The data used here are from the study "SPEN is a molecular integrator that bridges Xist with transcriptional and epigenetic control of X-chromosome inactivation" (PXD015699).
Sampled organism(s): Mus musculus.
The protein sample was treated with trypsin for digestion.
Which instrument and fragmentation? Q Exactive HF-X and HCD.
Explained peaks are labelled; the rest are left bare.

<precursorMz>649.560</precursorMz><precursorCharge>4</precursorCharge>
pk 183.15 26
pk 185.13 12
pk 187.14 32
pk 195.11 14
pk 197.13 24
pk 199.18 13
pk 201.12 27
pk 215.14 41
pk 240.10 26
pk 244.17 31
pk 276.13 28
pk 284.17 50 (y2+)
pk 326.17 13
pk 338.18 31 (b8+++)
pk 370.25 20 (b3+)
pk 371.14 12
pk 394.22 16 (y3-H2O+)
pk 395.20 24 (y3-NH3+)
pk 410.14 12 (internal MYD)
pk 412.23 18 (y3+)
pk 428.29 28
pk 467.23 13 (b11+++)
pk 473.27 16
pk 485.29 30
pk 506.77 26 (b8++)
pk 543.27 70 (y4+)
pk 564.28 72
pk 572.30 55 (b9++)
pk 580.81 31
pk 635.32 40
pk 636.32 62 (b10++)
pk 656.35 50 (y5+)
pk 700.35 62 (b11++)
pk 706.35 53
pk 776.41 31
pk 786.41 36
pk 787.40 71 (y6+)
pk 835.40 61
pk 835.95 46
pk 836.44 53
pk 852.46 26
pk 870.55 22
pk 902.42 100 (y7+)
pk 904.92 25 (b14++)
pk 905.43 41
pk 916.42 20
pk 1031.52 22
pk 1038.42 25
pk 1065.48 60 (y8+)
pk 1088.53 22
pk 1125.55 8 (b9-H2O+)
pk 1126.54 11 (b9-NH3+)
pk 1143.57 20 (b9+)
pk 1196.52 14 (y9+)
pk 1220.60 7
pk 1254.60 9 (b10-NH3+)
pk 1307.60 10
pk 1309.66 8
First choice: KQLKEQQEMQQMYDMIMQHK
ID confidence: very strong
Modified residues: none
Chemical formula: C109H179N31O34S4
Intensity explained: 45%
Bonds covered: 12 of 19
Protein: SURP and G-patch domain-containing protein 1 (Sugp1, Q8CH02)
Residues whose order the peaks leave open: K1-L3, K4-E8, H19-K20